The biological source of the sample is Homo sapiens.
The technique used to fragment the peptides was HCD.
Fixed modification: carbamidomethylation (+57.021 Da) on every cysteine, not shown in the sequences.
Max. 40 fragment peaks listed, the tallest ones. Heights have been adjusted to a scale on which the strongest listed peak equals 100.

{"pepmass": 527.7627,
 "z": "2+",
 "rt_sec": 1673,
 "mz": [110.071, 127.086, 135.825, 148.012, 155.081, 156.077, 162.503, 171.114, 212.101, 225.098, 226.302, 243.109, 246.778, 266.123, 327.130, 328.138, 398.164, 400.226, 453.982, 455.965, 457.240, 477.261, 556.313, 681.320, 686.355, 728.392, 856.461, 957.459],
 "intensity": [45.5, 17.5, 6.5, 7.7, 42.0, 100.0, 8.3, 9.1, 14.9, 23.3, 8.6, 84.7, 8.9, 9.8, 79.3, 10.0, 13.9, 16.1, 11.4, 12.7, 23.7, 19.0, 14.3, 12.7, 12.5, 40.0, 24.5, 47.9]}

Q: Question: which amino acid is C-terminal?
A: Histidine (H)

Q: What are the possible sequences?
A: PGGDATVTISH
Estimated confidence: high

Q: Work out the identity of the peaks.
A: y1 156.077, y2 243.109, y4 457.240, y5 556.313, y7 728.392, y10 957.459, b2 155.081, b3 212.101, b4 327.130, b5 398.164, y2-H2O 225.098, b8-H2O 681.320, a2 127.086, imm(H) 110.071

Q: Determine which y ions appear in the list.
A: y1, y2, y4, y5, y7 and y10.